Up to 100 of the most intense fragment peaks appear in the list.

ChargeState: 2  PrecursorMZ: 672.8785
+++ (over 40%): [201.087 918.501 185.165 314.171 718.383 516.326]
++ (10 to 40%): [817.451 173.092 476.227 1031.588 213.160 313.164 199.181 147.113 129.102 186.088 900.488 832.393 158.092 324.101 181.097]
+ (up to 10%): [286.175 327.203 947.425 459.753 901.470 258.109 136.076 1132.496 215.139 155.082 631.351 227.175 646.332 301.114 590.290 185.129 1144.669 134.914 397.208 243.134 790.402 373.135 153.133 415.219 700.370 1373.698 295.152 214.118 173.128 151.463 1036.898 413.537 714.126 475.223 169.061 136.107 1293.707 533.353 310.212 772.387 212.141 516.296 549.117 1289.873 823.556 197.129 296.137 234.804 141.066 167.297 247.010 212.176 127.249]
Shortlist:
#1 AEIITVSDGRGVK | almost certain
Mods: none
Chemical formula: C57H101N17O20
Precursor mass error: +1.2 ppm
Species: Mus musculus
Measured neutral mass: 1343.742 Da
Residues the ladder does not order: A1-E2, G9-V12
Fragment matches: 129.10 is y1-H2O, 147.11 is y1, 173.09 is a2, 197.13 is int IT-H2O, 199.18 is int II-CO, 201.09 is b2, 215.14 is int IT, 227.18 is int II, 243.13 is int EI, 286.18 is a3, 314.17 is b3, 459.75 is y9++, 516.30 is y10++, 516.33 is y5, 631.35 is y6, 700.37 is y7-H2O, 718.38 is y7, 817.45 is y8, 900.49 is y9-H2O, 901.47 is y9-NH3, 918.50 is y9, 1031.59 is y10, 1144.67 is y11

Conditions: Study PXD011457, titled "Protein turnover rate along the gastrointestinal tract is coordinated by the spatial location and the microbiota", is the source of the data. Organism of origin: Mus musculus. Sample details: treatment: germ-free. Digestion protease: trypsin. These are HCD spectra.